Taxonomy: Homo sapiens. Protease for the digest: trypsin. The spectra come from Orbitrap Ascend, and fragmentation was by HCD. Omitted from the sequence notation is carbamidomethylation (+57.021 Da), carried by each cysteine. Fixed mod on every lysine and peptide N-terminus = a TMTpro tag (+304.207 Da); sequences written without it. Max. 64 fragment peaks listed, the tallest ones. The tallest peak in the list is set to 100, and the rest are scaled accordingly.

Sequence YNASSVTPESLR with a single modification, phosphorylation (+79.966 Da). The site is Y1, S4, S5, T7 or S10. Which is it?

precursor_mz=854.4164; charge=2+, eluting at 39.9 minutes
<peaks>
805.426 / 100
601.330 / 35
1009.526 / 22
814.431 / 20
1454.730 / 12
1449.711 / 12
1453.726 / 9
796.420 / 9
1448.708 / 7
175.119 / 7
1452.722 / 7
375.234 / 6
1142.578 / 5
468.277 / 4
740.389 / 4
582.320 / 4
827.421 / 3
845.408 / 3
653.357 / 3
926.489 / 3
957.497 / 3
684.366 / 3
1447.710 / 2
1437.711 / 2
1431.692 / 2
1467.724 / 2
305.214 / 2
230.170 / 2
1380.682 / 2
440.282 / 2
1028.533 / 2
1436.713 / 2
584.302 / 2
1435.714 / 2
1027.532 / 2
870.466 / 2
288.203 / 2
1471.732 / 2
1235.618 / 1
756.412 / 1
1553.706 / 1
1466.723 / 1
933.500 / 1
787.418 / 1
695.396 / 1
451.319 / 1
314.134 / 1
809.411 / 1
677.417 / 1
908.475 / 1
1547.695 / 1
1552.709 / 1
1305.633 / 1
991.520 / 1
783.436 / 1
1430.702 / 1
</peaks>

Judged by b5 at 827.421 and b6 at 926.489, the fit is to T7 and not to S5. Checked against b4 at 740.389, b5 at 827.421 and b6 at 926.489: T7 fits, no fit for S4. T7, not S10, is consistent with y3 at 375.234 and y5 at 601.330. The site is T7: YNASSVT(ph)PESLR.

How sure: secure
Explained peaks:
- 175.119: y1 +R
- 288.203: y2 +L
- 375.234: y3 +S
- 601.330: y5 +PE
- 468.277: b1 +Y
- 582.320: b2 +N
- 653.357: b3 +A
- 740.389: b4 +S
- 827.421: b5 +S
- 926.489: b6 +V
- 584.302: y5-NH3
- 684.366: y6-H3PO4
- 783.436: y7-H3PO4
- 870.466: y8-H3PO4
- 957.497: y9-H3PO4
- 1028.533: y10-H3PO4
- 1142.578: y11-H3PO4
- 809.411: b5-H2O
- 908.475: b6-H2O
- 1009.526: b7-H3PO4
- 1235.618: b9-H3PO4
- 440.282: a1
- 805.426: precursor-H3PO4^2
- 845.408: precursor-H2O^2
- 314.134: int(PES)
- 305.214: whole tag